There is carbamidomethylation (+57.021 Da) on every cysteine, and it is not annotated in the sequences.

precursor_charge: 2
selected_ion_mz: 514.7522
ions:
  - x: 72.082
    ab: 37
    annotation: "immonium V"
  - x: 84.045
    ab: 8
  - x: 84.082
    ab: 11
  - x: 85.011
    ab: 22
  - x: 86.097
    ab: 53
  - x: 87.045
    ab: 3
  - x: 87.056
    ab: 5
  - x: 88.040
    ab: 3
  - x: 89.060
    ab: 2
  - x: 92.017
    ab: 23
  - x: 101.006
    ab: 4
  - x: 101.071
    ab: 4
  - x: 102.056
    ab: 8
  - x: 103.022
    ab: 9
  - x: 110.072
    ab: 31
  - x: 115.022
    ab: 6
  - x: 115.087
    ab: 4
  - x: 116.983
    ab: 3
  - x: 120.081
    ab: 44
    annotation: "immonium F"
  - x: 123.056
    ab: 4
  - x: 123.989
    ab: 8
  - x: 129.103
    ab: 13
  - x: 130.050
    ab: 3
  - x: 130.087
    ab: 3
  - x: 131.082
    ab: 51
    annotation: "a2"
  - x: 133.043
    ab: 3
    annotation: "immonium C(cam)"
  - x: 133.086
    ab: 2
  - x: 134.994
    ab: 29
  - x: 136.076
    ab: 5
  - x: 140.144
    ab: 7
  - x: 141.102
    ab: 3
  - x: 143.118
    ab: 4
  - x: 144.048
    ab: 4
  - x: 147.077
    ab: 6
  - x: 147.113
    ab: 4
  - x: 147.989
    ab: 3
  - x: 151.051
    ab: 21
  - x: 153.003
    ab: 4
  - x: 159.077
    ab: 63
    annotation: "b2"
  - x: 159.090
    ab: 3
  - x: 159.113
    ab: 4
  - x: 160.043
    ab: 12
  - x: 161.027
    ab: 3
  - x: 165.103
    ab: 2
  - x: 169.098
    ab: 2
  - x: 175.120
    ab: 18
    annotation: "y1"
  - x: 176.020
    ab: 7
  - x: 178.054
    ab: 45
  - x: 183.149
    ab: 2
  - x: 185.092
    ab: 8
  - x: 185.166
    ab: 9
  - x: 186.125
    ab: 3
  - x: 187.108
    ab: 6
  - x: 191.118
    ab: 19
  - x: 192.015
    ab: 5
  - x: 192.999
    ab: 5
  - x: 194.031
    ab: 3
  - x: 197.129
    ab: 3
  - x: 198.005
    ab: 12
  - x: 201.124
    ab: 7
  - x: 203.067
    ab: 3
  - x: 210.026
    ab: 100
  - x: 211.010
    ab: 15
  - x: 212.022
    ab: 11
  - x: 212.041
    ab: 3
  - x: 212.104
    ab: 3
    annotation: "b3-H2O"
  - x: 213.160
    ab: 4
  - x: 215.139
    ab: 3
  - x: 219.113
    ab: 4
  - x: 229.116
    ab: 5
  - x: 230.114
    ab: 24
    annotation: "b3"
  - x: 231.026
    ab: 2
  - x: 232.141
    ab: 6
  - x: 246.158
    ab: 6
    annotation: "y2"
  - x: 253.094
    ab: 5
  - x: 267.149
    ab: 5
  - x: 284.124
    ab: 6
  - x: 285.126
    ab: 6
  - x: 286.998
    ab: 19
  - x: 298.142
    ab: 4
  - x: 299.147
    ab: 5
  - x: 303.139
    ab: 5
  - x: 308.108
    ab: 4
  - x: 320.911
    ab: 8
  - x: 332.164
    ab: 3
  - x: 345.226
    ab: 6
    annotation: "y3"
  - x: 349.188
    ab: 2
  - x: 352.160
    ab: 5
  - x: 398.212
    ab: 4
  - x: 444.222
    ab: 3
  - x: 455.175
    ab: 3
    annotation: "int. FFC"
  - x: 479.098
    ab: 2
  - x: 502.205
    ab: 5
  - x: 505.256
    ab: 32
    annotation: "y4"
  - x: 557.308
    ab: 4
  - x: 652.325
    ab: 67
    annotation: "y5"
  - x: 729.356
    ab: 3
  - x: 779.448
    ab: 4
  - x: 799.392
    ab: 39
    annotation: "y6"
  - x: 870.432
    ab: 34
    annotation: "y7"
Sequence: SAAFFCVAR, probability 0.99
Precursor error: -1.1 ppm
Explained intensity: 37%
Source protein: Gamma-glutamylcyclotransferase (GGCT, O75223)
Precursor neutral mass: 1027.490 Da
Specificity: one end was not made by the enzyme
Order taken from the database: S1-A2

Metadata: The material is from Homo sapiens. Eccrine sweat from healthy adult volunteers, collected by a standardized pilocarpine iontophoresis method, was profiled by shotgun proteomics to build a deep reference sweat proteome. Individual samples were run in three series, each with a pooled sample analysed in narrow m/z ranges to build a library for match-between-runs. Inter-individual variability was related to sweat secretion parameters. The sample: material: eccrine sweat; clinical group: healthy. For digestion, trypsin was used. For these measurements the instrument was Q Exactive Plus. Fragment peaks have been charge-reduced to 1+ wherever their charge could be determined.